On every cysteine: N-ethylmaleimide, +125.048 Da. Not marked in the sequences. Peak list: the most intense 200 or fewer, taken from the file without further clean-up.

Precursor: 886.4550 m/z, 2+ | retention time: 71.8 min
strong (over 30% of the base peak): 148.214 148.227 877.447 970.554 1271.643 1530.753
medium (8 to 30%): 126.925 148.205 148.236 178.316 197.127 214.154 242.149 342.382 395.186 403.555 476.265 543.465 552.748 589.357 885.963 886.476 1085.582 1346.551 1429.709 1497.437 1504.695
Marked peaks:
970.554,y9+
877.447,prec-H2O++
1271.643,y12+
1530.753,y15+
214.154,a2+
1429.709,y14+
1085.582,y10+
589.357,y5+
242.149,b2+
476.265,y4+
Suggested sequence: QLTSADADPNGLLSELK
Confidence: good, 90%
Molecular formula: C75H126N20O29
Bond coverage: 7 of 16

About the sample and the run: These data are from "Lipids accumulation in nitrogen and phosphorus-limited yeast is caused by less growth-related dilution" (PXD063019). Organisms in this study: Yarrowia lipolytica and Rhodotorula toruloides. Conditions of this sample: strain: IFO0880; material: cells; method: label-free data-dependent acquisition, Orbitrap Fusion Lumos. Proteins were subjected to digestion with trypsin. The technique used to fragment the peptides was HCD.